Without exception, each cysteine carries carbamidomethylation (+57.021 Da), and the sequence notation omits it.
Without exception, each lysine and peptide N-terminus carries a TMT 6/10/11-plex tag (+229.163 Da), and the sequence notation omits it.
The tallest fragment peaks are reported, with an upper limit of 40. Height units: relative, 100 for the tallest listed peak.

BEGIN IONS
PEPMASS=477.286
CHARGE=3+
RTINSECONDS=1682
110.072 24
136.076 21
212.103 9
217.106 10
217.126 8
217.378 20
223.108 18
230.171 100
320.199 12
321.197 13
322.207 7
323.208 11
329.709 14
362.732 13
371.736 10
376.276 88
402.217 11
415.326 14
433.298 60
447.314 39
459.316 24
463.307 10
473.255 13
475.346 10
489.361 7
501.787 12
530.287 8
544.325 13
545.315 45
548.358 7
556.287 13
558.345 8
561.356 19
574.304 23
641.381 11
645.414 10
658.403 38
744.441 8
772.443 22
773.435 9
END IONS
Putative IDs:
1. VSELNPNAK (99%)
Chemical formula: C57[13C]8H110N14[15N]2O19
Matched intensity: 48%
Bond coverage: 6 of 8
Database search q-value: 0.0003
Neutral mass: 1428.836 Da
What each peak is:
whole tag	230.171
y4-NH3++	321.197
y4++	329.709
y1	376.276
y2	447.314
b3	545.315
y3	561.356
y4-NH3	641.381
b4	658.403
b5	772.443

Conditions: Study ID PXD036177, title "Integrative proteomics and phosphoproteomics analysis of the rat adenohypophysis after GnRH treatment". This sample is of Rattus norvegicus origin. Sample conditions: material: adenohypophysis; multiplexed conditions: negative control and GnRH (gonadorelin) treated. The proteins underwent trypsin digestion. Fragmentation by HCD; spectra measured on Q Exactive HF.